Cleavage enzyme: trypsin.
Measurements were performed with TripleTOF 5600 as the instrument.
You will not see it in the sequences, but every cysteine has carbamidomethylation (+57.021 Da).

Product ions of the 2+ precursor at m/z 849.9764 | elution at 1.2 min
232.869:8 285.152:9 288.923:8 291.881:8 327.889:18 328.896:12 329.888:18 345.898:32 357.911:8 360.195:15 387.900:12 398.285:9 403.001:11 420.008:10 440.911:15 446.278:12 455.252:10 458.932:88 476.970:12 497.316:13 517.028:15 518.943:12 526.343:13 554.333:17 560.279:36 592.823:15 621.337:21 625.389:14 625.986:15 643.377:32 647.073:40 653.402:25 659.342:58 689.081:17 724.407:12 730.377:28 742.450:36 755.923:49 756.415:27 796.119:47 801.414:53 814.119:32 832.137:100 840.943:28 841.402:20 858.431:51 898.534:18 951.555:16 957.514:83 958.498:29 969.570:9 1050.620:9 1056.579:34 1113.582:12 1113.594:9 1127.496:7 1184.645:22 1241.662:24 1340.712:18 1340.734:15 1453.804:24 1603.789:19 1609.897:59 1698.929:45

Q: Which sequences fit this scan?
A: VLM(+15.99)AEVAAGVVGAGVLGVA (99%)

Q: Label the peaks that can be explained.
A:
y8: 643.377
y9: 742.450
y11: 898.534
y12: 969.570
b3: 360.195
b5: 560.279
b6: 659.342
b7: 730.377
b8: 801.414
b9: 858.431
b10: 957.514
b11: 1056.579
b12: 1113.594
b13: 1184.645
b14: 1241.662
b15: 1340.734
b16: 1453.804
b18: 1609.897